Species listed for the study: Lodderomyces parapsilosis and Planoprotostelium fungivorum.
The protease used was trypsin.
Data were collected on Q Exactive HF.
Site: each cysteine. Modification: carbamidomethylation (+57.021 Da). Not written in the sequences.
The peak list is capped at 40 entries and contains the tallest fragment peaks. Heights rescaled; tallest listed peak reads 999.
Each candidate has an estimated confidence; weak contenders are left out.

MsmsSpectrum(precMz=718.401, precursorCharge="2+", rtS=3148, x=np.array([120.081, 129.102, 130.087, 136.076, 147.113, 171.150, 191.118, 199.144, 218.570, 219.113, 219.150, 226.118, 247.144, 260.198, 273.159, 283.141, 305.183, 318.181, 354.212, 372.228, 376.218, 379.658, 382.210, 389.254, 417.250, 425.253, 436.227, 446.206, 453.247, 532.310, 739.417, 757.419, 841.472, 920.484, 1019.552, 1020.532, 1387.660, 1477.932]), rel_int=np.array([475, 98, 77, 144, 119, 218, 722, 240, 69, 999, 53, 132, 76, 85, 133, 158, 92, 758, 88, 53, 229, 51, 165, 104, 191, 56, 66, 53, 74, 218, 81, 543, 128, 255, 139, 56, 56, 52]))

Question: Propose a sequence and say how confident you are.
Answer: AFVVVYPQGVAGTK
Assignment confidence: 0.99
Lower-ranked matches: none found

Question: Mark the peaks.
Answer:
- 120.081: immonium F
- 129.102: y1-H2O
- 130.087: y1-NH3
- 136.076: immonium Y
- 147.113: y1
- 171.150: internal VV-CO
- 191.118: a2
- 199.144: internal VV
- 219.113: b2
- 219.150: internal FV-CO
- 226.118: internal PQ
- 247.144: internal FV
- 283.141: internal PQG
- 305.183: y3
- 318.181: b3
- 376.218: y4
- 382.210: internal PQGV
- 389.254: a4
- 417.250: b4
- 446.206: internal YPQG
- 453.247: internal PQGVA
- 532.310: y6
- 739.417: y8-H2O
- 757.419: y8
- 920.484: y9
- 1019.552: y10

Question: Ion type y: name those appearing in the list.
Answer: y1, y3, y4, y6, y8, y9 and y10.

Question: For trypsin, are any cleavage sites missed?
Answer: No site was missed.

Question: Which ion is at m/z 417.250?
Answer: m/z 417.250 is identified as b4, representing the first 4 residues (AFVV), charge 1+.

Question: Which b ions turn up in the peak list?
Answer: b2, b3 and b4.